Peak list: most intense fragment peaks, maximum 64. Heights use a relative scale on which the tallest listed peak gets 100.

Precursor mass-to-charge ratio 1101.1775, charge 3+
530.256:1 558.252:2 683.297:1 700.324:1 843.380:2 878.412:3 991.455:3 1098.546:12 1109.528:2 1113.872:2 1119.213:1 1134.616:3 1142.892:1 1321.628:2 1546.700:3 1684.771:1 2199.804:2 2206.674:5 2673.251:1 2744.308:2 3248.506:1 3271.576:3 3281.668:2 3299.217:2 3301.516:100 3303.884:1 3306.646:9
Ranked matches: {"TNDGGLAAGSPAMHVASFAPEPC[Carbamidomethyl]TDNSDSLIAK": 0.60, "something unlisted": 0.40}
Annotated peaks:
530.256 1 a6+
558.252 2 b6+
683.297 1 b8-NH3+
700.324 1 b8+
843.380 2 unknown
878.412 3 b19++
991.455 3 b21++
1098.546 12 unknown
1109.528 2 unknown
1113.872 2 unknown
1119.213 1 unknown
1134.616 3 unknown
1142.892 1 unknown
1321.628 2 unknown
1546.700 3 y14+
1684.771 1 b18+
2199.804 2 unknown
2206.674 5 unknown
2673.251 1 y26+
2744.308 2 unknown
3248.506 1 unknown
3271.576 3 unknown
3281.668 2 unknown
3299.217 2 unknown
3301.516 100 precursor+
3303.884 1 unknown
3306.646 9 unknown

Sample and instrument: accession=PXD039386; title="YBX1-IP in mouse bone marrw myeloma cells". Origin (species): Mus musculus. Cell lysis, YBX1 immunoprecipitation, SDS-PAGE, in-gel reduction (DTT), alkylation (iodoacetamide) and trypsin digestion, peptide extraction with acetonitrile/formic acid; LC-MS/MS on Q Exactive HF. Conditions of this sample: material: bone marrow myeloma cells; treatment: immunoprecipitation with anti-YBX1 antibody; extract: YBX1 immunoprecipitate, in-gel trypsin digest. Proteins were subjected to digestion with trypsin. The fragmentation method was CID, and the measurements were made on Q Exactive HF.